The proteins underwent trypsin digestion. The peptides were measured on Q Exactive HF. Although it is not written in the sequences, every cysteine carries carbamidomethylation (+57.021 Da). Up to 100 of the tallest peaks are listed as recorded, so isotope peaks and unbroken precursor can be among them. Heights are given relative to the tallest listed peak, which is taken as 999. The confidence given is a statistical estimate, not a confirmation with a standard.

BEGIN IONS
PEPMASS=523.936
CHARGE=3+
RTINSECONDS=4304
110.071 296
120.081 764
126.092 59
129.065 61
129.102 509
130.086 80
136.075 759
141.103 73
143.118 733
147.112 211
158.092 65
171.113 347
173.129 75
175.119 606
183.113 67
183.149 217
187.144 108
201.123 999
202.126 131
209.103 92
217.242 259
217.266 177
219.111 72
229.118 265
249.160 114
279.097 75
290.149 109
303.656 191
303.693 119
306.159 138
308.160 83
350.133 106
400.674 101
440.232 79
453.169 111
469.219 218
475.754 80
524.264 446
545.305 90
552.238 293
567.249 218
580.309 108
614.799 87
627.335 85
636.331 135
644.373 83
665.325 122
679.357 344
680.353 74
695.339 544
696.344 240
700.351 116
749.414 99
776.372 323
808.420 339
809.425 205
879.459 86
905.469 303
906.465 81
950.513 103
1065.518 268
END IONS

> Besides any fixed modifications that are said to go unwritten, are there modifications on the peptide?
Negative.

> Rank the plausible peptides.
DLLYDAALKNYDR, probability 0.99

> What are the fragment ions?
ion	m/z
y1	175.119
y2	290.149
y4	567.249
y5	695.339
y6	808.420
y7	879.459
y7 2+	440.232
y8	950.513
y8 2+	475.754
y9	1065.518
y10 2+	614.799
b2	229.118
y1-NH3	158.092
a2	201.123
int. YDA	350.133
imm. Y	136.075
a2 iso1	202.126
y5 iso1	696.344
y6 iso1	809.425

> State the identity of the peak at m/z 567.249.
The ion y4 gives the peak at m/z 567.249; it corresponds to the last 4 residues (NYDR), charge 1+.

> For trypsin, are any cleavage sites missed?
1 missed: after K9.